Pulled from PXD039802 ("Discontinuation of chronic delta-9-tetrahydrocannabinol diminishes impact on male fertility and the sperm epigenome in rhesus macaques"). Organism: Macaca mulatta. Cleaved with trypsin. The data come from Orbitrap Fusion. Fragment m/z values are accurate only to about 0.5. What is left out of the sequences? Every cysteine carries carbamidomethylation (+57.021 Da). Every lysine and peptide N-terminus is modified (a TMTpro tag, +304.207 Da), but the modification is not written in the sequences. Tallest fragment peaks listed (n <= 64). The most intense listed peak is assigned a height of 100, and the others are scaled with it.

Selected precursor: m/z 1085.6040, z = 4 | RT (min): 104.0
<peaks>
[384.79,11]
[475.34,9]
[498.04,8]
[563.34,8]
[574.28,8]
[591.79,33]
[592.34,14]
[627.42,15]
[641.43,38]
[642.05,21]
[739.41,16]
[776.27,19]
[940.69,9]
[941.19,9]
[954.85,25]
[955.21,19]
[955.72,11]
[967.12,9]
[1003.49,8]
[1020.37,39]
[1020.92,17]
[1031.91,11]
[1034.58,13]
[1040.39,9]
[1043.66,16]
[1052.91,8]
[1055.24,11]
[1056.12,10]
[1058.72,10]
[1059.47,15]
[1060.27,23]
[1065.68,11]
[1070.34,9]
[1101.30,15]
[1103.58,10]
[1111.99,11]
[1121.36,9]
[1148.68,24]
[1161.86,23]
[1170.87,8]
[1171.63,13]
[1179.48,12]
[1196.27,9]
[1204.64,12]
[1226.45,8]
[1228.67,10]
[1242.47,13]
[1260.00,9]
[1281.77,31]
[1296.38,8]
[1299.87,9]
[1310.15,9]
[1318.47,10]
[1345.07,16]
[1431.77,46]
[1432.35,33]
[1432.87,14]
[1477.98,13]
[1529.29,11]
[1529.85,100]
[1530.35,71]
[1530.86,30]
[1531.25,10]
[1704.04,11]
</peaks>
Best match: AVVHGILMGVPVPFPIPEPDGCKSGINCPIQK (90%)
Modifications: only the fixed ones; Calculated monoisotopic mass: 4338.3876 Da; Explained intensity: 37%; Bonds covered: 10 of 31; Precursor neutral mass: 4338.387 Da; Residues whose order the peaks leave open: A1-V2, H4-G5, P11-V12, P13-F14, P15-I16, P17-K32
Matched peaks: 384.79 b5^2, 475.34 b2, 498.04 b7^2, 563.34 b8^2, 574.28 b3, 591.79 b9^2, 641.43 b10^2, 739.41 b12^2, 955.21 y20^3, 1020.37 y22^3, 1204.64 y16^2, 1281.77 b10, 1310.15 y18^2, 1431.77 y20^2, 1477.98 b12, 1529.85 y22^2, 1704.04 b14-H2O